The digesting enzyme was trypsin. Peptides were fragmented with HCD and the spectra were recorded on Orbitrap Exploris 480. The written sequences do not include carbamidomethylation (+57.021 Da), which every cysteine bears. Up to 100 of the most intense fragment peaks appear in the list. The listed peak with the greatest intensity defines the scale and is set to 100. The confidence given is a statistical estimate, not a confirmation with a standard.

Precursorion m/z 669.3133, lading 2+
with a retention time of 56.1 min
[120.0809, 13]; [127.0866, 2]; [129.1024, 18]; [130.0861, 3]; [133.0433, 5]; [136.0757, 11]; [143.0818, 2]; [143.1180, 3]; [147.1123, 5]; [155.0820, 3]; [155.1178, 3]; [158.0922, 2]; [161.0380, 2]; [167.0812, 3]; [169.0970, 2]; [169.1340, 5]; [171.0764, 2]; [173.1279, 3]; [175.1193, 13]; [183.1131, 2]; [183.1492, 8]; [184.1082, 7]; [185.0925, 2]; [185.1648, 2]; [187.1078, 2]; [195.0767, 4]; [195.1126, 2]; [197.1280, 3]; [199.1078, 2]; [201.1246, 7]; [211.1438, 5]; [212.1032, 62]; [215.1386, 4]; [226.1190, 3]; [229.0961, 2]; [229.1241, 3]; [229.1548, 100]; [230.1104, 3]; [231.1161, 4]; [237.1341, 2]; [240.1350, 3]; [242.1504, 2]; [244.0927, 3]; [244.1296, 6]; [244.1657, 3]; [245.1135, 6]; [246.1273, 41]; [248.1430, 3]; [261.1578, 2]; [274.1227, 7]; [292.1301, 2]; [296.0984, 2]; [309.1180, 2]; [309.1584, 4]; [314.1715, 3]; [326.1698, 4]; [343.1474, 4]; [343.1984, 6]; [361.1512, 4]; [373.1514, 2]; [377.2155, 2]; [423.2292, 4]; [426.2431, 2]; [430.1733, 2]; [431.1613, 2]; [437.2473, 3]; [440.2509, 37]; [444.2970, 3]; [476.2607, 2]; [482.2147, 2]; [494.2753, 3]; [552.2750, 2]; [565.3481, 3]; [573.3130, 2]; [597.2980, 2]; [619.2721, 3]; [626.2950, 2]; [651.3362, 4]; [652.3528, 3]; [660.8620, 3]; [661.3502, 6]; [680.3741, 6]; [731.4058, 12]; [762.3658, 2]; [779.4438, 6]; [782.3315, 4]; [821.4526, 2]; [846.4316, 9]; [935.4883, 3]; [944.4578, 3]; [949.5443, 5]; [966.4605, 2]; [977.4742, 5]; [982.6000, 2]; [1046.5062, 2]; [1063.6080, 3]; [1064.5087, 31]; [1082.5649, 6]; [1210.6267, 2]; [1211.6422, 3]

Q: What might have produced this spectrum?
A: CISMDGTEGLVR, very strong, 99%

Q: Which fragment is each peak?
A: 175.12 y1 +R, 444.30 y4 +GLV, 731.41 y7 +GTE, 846.43 y8 +D, 977.47 y9 +M, 1064.51 y10 +S, 274.12 b2 +CI, 361.15 b3 +S, 158.09 y1-NH3, 343.15 b3-H2O, 133.04 a1, 246.13 a2